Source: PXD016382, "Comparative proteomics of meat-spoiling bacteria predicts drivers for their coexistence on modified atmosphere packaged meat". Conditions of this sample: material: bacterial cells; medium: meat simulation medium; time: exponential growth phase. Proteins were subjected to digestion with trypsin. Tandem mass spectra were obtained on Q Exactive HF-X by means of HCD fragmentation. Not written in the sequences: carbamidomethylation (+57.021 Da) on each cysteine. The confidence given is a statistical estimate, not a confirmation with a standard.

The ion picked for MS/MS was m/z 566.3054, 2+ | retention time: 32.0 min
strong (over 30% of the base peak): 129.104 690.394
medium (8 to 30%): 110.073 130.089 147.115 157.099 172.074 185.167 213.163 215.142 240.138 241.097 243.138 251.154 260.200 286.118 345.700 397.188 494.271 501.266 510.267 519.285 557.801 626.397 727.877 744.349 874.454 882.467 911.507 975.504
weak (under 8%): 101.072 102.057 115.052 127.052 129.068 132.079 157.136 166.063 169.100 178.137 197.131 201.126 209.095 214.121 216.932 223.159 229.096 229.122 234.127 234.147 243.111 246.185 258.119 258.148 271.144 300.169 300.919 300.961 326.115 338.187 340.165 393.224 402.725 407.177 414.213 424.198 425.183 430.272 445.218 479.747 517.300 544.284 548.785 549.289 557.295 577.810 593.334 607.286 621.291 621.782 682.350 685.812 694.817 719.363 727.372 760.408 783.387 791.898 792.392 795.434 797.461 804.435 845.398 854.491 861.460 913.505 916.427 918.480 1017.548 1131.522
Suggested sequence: GVGGGNPVTM[Oxidation]VK, probability 0.99
Mods: oxidation on M10 | Molecular formula: C47H82N14O16S | Theoretical neutral mass: 1130.5754 Da | Intensity explained: 51% | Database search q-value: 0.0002 | Organism: Carnobacterium maltaromaticum | Precursor neutral mass: 1130.596 Da | Order not fixed by the main ion series: G1-V2
Fragment matches:
ion	m/z
y1	147.115
y2	246.185
y3	393.224
y4	494.271
y5	593.334
y6	690.394
y6++	345.700
y7	804.435
y7++	402.725
y8	861.460
y9	918.480
y10	975.504
b2	157.099
b3	214.121
b4	271.144
y1-NH3	130.089
y4-CH4SO	430.272
y6-CH4SO	626.397
y8-CH4SO	797.461
y10-CH4SO	911.507
y10-NH3++	479.747
b6-H2O	424.198
b6-NH3	425.183
a2	129.104
precursor-H2O++	557.295
int(GG)	115.052
int(GN)	172.074
int(PV)	197.131
int(VT)	201.126
int(GGN)	229.096
int(GGGN)	286.118
int(PVTM[Oxidation])	445.218
int(PVTM[Oxidation]V)	544.284